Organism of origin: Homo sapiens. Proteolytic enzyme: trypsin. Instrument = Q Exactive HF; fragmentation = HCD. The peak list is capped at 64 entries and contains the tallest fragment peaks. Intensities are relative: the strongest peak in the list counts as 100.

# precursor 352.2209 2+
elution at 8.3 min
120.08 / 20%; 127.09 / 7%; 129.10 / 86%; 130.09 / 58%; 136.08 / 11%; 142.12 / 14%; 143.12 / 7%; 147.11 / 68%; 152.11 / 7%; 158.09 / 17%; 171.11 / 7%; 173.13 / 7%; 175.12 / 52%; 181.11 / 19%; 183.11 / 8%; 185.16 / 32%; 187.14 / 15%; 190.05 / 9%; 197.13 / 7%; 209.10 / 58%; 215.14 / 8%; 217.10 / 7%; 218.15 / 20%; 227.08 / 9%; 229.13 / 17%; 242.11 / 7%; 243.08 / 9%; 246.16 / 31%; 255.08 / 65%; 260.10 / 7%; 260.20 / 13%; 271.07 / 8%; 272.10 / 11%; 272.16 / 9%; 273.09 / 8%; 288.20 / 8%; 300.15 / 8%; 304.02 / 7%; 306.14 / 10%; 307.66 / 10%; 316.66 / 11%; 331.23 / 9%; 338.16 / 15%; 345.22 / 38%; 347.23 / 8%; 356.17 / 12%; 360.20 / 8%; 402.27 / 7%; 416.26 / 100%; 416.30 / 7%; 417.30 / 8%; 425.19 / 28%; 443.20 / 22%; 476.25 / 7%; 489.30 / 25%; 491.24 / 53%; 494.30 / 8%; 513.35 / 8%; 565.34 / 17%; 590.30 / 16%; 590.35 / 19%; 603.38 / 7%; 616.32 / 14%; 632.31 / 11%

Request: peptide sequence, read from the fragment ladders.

The precursor is at m/z 352.2209, its charge is 2+, and its neutral mass is 702.427 Da.

y series | from C-terminus | start H2O + H+ (19.018):
y1 147.11: +128.09 = K
y2 218.15: +71.04 = A
y3 331.23: +113.08 = L/I
y4 402.27: +71.04 = A
y5 489.30: +87.03 = S
y6 590.35: +101.05 = T
Difference between MH+ and the last y ion: 113.08 = L/I

Match: LTSAIAK, calculated mass 702.428 Da. These steps cannot tell L from I.

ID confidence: secure, 99%
Peaks accounted for: 129.10 -> y1-H2O, 130.09 -> y1-NH3, 147.11 -> y1, 187.14 -> a2, 197.13 -> b2-H2O, 215.14 -> b2, 218.15 -> y2, 331.23 -> y3, 402.27 -> y4, 489.30 -> y5, 590.35 -> y6